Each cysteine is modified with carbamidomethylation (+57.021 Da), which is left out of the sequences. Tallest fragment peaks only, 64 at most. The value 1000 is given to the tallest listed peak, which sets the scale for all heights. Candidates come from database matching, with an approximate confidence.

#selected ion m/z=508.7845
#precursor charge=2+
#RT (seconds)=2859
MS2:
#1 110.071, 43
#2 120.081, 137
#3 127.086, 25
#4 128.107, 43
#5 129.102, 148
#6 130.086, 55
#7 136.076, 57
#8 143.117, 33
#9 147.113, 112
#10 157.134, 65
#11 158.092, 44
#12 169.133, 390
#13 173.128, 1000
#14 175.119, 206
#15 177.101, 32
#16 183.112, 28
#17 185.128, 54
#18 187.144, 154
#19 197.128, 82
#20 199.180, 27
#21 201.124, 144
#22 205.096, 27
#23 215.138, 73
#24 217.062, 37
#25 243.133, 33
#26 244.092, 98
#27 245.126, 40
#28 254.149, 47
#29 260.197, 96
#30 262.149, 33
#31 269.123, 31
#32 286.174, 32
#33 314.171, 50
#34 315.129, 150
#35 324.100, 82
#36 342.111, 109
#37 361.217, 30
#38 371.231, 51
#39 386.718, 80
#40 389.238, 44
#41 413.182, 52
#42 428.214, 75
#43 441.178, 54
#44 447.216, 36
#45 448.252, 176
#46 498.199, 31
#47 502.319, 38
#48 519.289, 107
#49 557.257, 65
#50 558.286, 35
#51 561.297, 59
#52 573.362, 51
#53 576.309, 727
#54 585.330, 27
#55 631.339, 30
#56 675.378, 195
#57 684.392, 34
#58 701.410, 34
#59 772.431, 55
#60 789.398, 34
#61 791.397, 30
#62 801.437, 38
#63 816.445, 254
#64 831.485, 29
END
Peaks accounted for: 147.113: y1, 260.197: y2, 389.238: y3, 502.319: y4, 573.362: y5, 701.410: y6, 816.445: y7, 201.124: b2, 129.102: y1-H2O, 130.086: y1-NH3, 371.231: y3-H2O, 684.392: y6-NH3, 183.112: b2-H2O, 173.128: a2, 314.171: int(ALE), 315.129: int(DQA), 428.214: int(DQAL)
Leading candidate: TVDQALEIK [high]
Modified residues: none
Molecular formula: C44H77N11O16
Monoisotopic mass: 1015.5550 Da
Precursor mass error: -0.5 ppm
Share of listed intensity explained: 38%
Bonds covered: 7 of 8
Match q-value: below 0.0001
Protein match: Iron-sulfur cluster assembly scaffold protein IscU (iscU, Q1LPL4)
Taxon: Cupriavidus metallidurans
Measured neutral mass: 1015.554 Da

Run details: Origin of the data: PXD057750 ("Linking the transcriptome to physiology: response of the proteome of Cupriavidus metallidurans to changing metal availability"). The sample derives from Cupriavidus metallidurans CH34. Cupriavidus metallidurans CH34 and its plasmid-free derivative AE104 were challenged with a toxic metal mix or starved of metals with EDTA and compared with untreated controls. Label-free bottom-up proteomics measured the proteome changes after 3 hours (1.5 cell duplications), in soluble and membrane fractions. The sample: medium: Tris-buffered mineral salt medium with sodium gluconate. Peptides were generated by digestion with trypsin. How were the spectra acquired? On Orbitrap Exploris 480, using HCD.